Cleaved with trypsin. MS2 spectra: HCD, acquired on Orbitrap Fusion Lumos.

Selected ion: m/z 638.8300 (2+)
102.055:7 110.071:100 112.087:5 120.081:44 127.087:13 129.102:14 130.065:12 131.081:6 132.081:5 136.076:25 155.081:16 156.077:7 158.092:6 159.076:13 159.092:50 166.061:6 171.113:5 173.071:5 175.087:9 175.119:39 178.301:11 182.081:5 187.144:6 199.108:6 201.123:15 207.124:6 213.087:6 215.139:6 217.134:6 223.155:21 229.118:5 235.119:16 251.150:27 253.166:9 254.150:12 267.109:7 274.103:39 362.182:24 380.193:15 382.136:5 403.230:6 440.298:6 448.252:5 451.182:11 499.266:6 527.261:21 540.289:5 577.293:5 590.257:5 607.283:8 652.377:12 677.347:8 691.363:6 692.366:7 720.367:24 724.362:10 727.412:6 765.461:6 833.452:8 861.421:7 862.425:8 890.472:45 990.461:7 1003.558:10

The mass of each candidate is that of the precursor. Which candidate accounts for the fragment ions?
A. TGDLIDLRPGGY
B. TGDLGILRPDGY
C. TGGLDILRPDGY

Option B.

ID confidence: 99%
Marked peaks: 112.087: R-17 immonium, 131.081: a2, 136.076: Y immonium, 159.076: b2, 182.081: y1, 274.103: b3, 440.298: int. GILR, 451.182: y4, 590.257: y5-17, 607.283: y5, 720.367: y6, 833.452: y7, 890.472: y8, 1003.558: y9